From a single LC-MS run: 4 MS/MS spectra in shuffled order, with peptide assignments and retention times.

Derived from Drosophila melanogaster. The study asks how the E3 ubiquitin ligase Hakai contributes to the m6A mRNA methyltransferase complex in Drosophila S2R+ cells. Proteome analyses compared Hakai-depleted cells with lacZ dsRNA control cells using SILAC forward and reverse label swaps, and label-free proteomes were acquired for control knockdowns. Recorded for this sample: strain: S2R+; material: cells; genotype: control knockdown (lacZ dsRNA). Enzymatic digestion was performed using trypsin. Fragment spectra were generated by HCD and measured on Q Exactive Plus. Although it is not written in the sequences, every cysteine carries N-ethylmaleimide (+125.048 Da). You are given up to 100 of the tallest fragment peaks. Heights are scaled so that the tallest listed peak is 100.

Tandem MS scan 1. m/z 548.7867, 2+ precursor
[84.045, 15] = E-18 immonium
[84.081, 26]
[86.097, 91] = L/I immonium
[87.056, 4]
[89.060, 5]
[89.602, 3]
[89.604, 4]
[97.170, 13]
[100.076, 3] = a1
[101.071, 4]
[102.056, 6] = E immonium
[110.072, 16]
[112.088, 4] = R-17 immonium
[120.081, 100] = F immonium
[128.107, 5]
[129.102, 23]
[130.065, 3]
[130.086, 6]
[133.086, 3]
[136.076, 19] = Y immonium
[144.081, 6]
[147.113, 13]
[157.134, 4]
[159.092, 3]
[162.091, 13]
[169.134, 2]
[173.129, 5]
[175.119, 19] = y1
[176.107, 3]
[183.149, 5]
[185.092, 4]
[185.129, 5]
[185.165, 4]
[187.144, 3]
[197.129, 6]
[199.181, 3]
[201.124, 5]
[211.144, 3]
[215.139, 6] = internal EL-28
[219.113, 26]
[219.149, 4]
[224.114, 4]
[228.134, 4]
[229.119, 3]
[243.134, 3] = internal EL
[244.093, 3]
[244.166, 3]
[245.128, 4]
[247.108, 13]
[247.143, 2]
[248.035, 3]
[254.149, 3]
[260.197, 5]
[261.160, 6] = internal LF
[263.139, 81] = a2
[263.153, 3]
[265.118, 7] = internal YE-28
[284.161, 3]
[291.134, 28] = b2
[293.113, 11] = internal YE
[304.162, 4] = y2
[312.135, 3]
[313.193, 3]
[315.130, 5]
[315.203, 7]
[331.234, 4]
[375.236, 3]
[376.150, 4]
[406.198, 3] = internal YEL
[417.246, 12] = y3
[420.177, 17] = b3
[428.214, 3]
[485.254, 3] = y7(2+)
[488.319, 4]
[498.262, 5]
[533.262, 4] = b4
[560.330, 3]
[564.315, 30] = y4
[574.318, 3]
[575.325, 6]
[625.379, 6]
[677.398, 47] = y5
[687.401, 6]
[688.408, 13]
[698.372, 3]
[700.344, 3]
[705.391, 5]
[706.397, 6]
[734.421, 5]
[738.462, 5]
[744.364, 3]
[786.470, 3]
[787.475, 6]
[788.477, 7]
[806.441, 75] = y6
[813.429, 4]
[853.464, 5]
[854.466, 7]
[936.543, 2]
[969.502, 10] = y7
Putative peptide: (+26)-TYELFLER [0.85]; alternatively something else [0.15]
RT: 175.4 min

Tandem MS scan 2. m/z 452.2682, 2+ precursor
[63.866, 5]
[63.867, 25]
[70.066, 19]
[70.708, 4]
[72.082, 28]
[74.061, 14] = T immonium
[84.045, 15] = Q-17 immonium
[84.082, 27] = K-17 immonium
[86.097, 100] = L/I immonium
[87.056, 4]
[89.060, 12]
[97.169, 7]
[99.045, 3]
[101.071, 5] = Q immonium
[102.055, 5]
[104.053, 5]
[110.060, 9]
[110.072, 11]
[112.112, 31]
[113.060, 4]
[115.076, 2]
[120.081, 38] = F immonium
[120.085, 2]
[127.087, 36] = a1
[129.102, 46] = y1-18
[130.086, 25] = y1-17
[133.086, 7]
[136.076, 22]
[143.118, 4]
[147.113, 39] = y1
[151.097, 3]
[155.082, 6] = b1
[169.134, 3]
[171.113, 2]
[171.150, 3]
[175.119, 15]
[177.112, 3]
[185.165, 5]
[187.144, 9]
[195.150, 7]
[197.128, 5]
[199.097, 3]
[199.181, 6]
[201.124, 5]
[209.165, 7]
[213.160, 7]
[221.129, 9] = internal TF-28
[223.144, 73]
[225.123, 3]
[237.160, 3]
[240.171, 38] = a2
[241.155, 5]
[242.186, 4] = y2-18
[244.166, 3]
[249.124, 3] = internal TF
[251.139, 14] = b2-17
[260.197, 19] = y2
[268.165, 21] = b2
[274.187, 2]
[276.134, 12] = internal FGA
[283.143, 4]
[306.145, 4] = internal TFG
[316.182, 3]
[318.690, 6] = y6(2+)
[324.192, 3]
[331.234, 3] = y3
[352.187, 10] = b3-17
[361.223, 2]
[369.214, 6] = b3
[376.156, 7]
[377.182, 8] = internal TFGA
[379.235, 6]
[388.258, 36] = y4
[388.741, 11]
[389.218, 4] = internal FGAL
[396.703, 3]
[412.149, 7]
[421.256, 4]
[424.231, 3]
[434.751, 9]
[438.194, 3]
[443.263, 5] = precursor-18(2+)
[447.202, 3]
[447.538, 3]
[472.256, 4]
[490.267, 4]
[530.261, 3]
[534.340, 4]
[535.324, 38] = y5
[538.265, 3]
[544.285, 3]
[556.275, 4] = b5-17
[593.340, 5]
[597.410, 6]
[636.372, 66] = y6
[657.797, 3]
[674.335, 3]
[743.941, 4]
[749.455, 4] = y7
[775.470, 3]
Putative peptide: (+26)-QLTFGALK [0.85]; alternatively something else [0.15]
RT: 143.4 min

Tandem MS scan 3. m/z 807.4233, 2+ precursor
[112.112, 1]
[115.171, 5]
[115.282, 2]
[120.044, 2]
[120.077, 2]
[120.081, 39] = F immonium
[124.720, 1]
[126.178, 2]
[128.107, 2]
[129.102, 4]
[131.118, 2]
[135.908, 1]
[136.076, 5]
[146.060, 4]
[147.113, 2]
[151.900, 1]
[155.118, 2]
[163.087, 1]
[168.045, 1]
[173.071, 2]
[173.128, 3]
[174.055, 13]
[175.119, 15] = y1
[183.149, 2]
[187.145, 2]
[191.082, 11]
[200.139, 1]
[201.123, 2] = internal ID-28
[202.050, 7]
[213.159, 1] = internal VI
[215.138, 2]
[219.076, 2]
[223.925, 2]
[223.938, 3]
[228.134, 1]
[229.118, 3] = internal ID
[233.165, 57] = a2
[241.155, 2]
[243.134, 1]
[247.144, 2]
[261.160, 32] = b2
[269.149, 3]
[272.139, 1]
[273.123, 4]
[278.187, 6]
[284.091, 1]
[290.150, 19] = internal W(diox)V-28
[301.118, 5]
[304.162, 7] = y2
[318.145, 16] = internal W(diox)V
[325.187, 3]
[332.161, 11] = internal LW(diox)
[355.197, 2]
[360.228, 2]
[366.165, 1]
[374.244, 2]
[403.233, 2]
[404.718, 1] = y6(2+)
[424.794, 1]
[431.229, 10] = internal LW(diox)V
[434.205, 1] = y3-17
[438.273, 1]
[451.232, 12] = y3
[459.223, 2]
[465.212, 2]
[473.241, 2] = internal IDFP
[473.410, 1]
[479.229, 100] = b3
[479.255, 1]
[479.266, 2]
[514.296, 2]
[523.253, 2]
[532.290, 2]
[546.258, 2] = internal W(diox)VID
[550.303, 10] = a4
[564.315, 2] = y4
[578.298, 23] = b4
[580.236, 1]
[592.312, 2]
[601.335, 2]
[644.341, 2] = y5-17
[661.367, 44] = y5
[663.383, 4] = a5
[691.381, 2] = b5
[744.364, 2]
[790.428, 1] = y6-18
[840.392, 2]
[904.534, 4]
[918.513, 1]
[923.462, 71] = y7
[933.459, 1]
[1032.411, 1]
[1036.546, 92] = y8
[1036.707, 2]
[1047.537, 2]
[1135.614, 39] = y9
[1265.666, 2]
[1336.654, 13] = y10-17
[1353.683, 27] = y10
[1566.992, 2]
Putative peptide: FLW(diox)VIDFPLFER [0.90]
RT: 216.8 min

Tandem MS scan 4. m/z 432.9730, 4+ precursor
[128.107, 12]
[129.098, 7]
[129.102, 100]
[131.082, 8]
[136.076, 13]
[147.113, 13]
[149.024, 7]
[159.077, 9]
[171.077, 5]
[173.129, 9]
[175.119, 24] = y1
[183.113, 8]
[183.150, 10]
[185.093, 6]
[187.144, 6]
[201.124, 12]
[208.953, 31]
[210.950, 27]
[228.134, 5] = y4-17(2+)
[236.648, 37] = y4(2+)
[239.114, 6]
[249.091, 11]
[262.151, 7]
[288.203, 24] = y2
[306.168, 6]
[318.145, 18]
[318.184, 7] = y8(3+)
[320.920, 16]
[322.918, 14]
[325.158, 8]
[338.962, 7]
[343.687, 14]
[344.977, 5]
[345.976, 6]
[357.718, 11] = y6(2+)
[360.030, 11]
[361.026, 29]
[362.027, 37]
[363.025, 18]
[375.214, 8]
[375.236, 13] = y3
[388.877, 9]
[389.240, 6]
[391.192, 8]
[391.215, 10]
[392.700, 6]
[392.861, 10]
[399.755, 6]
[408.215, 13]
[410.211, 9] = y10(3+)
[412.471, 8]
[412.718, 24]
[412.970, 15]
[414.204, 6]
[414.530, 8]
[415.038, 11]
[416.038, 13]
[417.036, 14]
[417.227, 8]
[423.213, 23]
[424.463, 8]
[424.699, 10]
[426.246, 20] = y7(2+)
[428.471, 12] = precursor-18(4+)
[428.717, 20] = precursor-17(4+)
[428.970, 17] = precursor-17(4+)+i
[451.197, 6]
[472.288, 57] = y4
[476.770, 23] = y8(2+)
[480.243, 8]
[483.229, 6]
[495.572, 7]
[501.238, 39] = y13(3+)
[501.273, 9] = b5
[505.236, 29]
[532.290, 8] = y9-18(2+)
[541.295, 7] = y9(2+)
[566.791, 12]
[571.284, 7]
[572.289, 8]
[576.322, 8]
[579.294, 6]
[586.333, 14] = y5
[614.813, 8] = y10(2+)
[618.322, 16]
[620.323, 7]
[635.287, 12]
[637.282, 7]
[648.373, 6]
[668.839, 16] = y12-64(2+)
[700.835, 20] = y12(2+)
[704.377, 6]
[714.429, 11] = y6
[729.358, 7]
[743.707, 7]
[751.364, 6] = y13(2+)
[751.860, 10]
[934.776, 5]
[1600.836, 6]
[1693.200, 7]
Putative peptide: KVTGDM(ox)Q(deam)THKNPSLR [0.99]
RT: 21.4 min